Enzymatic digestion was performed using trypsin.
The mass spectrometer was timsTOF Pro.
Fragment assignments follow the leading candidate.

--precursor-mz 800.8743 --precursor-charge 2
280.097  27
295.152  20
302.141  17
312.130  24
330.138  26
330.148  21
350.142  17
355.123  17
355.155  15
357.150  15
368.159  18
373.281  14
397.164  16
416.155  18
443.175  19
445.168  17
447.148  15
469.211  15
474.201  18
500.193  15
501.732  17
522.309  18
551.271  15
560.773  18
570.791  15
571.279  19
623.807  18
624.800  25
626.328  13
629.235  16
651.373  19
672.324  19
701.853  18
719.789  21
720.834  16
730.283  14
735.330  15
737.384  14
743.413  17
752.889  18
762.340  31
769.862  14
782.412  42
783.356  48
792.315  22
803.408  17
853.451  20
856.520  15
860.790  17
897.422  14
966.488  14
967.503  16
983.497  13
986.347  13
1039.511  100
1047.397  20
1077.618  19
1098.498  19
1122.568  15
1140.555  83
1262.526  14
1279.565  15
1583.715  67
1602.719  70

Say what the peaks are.
373.281	y3 +LLK
651.373	y5 +DY
782.412	y6 +M
853.451	y7 +A
1039.511	y9 +GE
1140.555	y10 +T
570.791	y10^2
330.138	b4
735.330	y13-NH3^2
312.130	b4-H2O
443.175	b5-H2O
730.283	b8-H2O
1047.397	b11-H2O

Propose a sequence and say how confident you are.
GGNTMTGEAMDYLLK - very strong

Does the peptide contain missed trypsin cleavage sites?
No missed sites.

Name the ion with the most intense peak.
mz=1039.511; ion=y9; description=the last 9 residues (GEAMDYLLK), charge 1+